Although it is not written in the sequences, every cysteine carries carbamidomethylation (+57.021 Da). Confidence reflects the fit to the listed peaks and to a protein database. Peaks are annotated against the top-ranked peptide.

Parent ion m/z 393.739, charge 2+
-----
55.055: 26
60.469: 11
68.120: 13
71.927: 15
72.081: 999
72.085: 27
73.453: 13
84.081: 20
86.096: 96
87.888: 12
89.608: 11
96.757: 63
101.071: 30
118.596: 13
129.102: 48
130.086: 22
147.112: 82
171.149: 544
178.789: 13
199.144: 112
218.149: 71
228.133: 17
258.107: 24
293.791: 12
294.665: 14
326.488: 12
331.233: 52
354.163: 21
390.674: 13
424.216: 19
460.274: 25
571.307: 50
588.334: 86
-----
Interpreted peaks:
m/z 147.112: y1 +K
m/z 218.149: y2 +A
m/z 331.233: y3 +I
m/z 460.274: y4 +E
m/z 588.334: y5 +Q
m/z 294.665: y5²⁺
m/z 199.144: b2 +VV
m/z 129.102: y1-H2O
m/z 130.086: y1-NH3
m/z 571.307: y5-NH3
m/z 171.149: a2
m/z 228.133: int. VQ
m/z 258.107: int. QE
m/z 72.081: immonium V
m/z 84.081: immonium K-NH3
m/z 86.096: immonium L/I
m/z 101.071: immonium Q
Best candidate: VVQEIAK, secure
Monoisotopic mass: 785.4647 Da
Explained intensity: 89%
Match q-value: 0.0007
Source protein: Large ribosomal subunit protein eL6 (TRIADDRAFT_37142, B3RMU2)
Position in protein: 41-47
Observed mass: 785.463 Da
Stretches of unproven order: none

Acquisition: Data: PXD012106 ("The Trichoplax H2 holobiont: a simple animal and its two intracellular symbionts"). Organism: Trichoplax sp. H2. Digestion protease: trypsin. Tandem mass spectra were obtained on Q Exactive by means of HCD fragmentation.